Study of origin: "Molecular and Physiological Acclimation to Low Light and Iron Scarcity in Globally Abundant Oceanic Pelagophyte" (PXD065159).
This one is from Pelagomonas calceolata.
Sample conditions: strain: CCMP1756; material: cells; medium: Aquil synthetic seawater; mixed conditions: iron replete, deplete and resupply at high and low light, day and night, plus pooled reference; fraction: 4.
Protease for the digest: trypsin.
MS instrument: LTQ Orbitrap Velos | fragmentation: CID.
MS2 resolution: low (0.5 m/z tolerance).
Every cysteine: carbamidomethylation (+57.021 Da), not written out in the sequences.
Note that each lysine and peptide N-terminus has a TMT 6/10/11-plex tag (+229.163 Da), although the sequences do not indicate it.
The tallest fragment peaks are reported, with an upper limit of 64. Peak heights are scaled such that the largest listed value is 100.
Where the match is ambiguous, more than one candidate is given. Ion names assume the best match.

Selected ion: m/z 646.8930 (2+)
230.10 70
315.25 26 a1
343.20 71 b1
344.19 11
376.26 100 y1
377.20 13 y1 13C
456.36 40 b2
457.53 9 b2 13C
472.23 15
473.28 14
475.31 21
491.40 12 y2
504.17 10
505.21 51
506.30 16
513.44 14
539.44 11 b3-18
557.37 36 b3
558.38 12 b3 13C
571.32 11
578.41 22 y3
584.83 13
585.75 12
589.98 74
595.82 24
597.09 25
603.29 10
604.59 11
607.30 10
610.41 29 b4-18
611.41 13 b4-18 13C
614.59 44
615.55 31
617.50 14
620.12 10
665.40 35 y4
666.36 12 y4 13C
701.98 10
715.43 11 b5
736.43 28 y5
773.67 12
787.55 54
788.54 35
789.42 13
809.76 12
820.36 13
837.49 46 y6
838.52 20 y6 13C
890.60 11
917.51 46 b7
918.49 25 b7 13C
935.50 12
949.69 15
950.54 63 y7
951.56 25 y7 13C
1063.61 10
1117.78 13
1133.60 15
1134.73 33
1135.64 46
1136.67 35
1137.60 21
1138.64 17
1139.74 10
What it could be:
1. ILTASSDK | 99%
PTMs: only the fixed ones; Monoisotopic mass: 1291.7753 Da; Precursor mass error: -3.0 ppm; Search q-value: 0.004; Residues whose order the peaks leave open: none